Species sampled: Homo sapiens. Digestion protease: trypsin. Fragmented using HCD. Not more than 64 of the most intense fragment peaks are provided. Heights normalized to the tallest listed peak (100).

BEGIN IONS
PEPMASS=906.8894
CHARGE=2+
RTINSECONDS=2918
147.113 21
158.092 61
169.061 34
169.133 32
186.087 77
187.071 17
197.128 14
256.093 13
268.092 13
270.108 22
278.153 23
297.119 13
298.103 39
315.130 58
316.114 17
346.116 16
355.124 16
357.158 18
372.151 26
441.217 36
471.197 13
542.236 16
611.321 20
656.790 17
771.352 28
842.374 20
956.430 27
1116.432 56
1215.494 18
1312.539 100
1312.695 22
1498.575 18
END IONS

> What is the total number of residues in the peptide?
16 amino acid residues.

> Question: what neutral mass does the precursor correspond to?
Mass (neutral) 1811.764 Da, computed as (m/z − 1.00728) × 2.

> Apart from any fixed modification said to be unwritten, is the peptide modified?
Yes, the peptide carries carbamidomethylation on C8 and carbamidomethylation on C11.

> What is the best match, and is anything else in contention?
NAEGEPVC(+57.02)NAC(+57.02)GLYMK, very high, 99%

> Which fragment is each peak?
147.113: y1, 278.153: y2, 441.217: y3, 611.321: y5, 771.352: y6, 956.430: y8, 656.790: y11++, 186.087: b2, 315.130: b3, 372.151: b4, 169.061: b2-NH3, 297.119: b3-H2O, 298.103: b3-NH3, 355.124: b4-NH3, 158.092: a2, 169.133: internal-PV-CO, 187.071: internal-EG, 197.128: internal-PV, 316.114: internal-EGE, 346.116: internal-C(+57.02)NA, 357.158: internal-PVC(+57.02), 542.236: internal-PVC(+57.02)NA

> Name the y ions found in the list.
y1, y2, y3, y5, y6, y8 and y11.

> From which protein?
Transcription factor GATA-4 (GATA4, P43694), residues 285 to 300; number of other genes with the same peptide: 1.

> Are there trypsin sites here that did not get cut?
There are none.

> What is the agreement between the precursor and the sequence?
Calc. m/z 906.8893, error +0.1 ppm.